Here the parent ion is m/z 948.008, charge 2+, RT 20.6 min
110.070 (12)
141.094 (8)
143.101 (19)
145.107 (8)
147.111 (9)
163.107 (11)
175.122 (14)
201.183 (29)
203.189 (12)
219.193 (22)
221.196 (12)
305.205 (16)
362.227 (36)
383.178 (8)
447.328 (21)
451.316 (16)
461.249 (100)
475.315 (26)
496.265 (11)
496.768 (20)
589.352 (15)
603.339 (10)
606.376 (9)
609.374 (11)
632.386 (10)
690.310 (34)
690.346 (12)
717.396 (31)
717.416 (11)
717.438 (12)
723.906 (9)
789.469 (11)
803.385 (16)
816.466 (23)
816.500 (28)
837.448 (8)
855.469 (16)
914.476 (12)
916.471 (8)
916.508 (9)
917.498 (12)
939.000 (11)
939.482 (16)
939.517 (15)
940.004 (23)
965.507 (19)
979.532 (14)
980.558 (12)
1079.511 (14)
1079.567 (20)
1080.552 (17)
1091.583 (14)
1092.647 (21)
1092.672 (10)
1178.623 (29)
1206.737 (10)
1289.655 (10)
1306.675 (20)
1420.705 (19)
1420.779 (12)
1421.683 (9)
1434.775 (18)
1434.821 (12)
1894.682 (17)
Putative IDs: {"[+304.2054]-GINQVYIIGGDGTQR": 0.99}
Modified residues: an iTRAQ 8-plex tag on the N-terminus
Elemental formula: C75[13C]7H135N24[15N]O26
Share of listed intensity explained: 45%
Bonds covered: 10 of 14
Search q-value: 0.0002
Taxon: Arachis hypogaea
Observed mass: 1894.001 Da
Identified fragments:
- 175.122: y1
- 461.249: y4
- 690.310: y7
- 803.385: y8
- 916.471: y9
- 1079.567: y10
- 1178.623: y11
- 1306.675: y12
- 1420.705: y13
- 362.227: b1
- 475.315: b2
- 589.352: b3
- 717.416: b4
- 816.500: b5
- 979.532: b6
- 1092.647: b7
- 1434.775: b11
- 1289.655: y12-NH3
- 447.328: a2
- 939.000: p-H2O++
- 939.517: p-NH3++

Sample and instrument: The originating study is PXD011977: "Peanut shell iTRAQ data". Taxonomy: Arachis hypogaea. Experimental condition: run type: fraction series; material: shell; extract: high-pH reversed-phase peptide fraction; itraq channels: mixed treatment conditions. Peptides were produced with trypsin as the protease. The peptides were measured on TripleTOF 5600.